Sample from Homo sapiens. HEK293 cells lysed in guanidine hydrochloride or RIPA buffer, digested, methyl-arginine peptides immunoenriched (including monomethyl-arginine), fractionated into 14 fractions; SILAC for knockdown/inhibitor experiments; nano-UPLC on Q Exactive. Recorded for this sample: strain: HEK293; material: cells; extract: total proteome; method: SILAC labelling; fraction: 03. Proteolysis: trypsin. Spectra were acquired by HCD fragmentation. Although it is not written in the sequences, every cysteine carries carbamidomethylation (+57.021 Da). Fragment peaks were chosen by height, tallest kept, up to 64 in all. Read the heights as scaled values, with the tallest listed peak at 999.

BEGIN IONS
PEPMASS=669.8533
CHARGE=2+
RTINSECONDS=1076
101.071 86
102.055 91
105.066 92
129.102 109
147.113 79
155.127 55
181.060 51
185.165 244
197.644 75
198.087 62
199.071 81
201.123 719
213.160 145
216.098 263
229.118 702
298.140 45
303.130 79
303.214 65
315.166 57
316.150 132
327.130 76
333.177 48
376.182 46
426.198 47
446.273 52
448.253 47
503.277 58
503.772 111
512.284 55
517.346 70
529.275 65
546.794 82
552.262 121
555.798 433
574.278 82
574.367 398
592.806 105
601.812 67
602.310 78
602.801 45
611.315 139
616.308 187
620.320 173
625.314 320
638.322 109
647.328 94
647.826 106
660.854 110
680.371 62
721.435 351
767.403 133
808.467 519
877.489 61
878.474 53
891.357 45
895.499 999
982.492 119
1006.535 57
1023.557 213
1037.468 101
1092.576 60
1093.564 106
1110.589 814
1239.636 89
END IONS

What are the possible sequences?
VESQSSFGTLRK [99%]

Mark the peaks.
m/z 147.113: y1
m/z 303.214: y2
m/z 517.346: y4
m/z 574.367: y5
m/z 721.435: y6
m/z 808.467: y7
m/z 895.499: y8
m/z 448.253: y8++
m/z 1023.557: y9
m/z 512.284: y9++
m/z 1110.589: y10
m/z 555.798: y10++
m/z 1239.636: y11
m/z 620.320: y11++
m/z 229.118: b2
m/z 316.150: b3
m/z 129.102: y1-H2O
m/z 877.489: y8-H2O
m/z 878.474: y8-NH3
m/z 1006.535: y9-NH3
m/z 503.277: y9-H2O++
m/z 503.772: y9-NH3++
m/z 1092.576: y10-H2O
m/z 1093.564: y10-NH3
m/z 546.794: y10-H2O++
m/z 611.315: y11-H2O++
m/z 298.140: b3-H2O
m/z 426.198: b4-H2O
m/z 201.123: a2
m/z 660.854: prec-H2O++
m/z 198.087: internal SQ-H2O
m/z 216.098: internal SQ
m/z 303.130: internal SQS
m/z 101.071: imm(Q)
m/z 102.055: imm(E)

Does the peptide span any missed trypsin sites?
1, namely after R11.

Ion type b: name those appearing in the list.
b2 and b3.